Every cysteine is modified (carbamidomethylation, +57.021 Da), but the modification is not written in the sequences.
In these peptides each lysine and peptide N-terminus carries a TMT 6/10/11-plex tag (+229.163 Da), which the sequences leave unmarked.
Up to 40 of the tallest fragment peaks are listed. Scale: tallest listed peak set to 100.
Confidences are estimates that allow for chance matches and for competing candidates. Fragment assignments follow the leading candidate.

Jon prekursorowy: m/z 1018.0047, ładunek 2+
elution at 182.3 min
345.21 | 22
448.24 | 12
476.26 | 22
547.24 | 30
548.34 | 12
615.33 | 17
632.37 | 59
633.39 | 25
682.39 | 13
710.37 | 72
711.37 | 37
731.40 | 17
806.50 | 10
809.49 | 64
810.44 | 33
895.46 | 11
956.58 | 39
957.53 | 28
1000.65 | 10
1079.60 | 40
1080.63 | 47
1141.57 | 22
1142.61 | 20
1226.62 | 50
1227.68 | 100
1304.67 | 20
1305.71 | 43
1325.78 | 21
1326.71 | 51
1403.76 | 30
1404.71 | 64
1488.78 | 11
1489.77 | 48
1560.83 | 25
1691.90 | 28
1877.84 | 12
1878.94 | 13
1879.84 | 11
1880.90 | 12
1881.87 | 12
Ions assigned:
m/z 345.21: b1
m/z 448.24: a2
m/z 476.26: b2
m/z 547.24: b3
m/z 548.34: b3 M+1
m/z 615.33: y5-NH3
m/z 632.37: y5
m/z 633.39: y5 M+1
m/z 682.39: a4
m/z 710.37: b4
m/z 711.37: b4 M+1
m/z 731.40: y6
m/z 809.49: b5
m/z 810.44: b5 M+1
m/z 956.58: b6
m/z 957.53: b6 M+1
m/z 1079.60: y10
m/z 1141.57: b9
m/z 1142.61: b9 M+1
m/z 1226.62: y11
m/z 1304.67: b10
m/z 1325.78: y12
m/z 1403.76: b11
m/z 1488.78: y13
Suggested sequence: DMAYVFGGAYVPLSCR (firm)
PTMs: only the fixed ones
Elemental formula: C89[13C]4H140N21[15N]O25S2
Bonds covered: 9 of 15
Organism: Homo sapiens
Order not shown by the fragments: G7-A9, P12-R16

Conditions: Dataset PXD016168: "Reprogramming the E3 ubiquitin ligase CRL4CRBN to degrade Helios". Organism: Homo sapiens. Sample conditions: run type: fraction series; strain: Jurkat; material: cells; health: T-cell acute lymphoblastic leukemia cell line; time: 4 hours; tmt channels: vehicle (DMSO) x3, ALV1 1 µM, ALV2 1 µM; fraction: 24. Digestion enzyme: trypsin. MS2 spectra: CID, acquired on Orbitrap Fusion Lumos. Fragment masses are of low resolution, good to about 0.5 m/z.